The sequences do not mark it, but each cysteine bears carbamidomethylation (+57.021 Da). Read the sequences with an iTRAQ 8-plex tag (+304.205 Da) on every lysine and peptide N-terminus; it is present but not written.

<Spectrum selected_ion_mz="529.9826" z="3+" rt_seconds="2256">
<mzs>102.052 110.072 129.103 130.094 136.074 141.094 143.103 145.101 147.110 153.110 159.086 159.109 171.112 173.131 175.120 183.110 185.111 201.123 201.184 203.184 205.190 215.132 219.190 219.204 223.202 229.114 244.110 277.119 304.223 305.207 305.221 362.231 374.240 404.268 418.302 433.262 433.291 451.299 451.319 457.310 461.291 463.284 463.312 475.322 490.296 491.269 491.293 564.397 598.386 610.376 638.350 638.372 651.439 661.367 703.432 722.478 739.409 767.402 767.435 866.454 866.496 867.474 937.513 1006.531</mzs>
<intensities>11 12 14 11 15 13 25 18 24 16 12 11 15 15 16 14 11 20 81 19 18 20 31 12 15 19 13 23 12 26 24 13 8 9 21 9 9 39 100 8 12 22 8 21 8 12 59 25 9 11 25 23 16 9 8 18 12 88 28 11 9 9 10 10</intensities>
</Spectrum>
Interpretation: WFEVASLK 0.99
Modified residues: only the fixed ones; Chemical formula: C62[13C]14H118N16[15N]2O18; Calculated monoisotopic mass: 1586.9282 Da; Mass error: -1.4 ppm; Matched intensity: 30%; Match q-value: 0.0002; Order not shown by the fragments: none
Annotated peaks:
451.32: y1
564.40: y2
651.44: y3
722.48: y4
491.29: b1
638.35: b2
767.40: b3
866.45: b4
937.51: b5
1006.53: b6-H2O
610.38: a2
739.41: a3

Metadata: Species of origin: Arachis hypogaea. Sample details: run type: fraction series; material: shell; extract: high-pH reversed-phase peptide fraction; itraq channels: mixed treatment conditions. The proteins were cleaved with trypsin. The data come from TripleTOF 5600.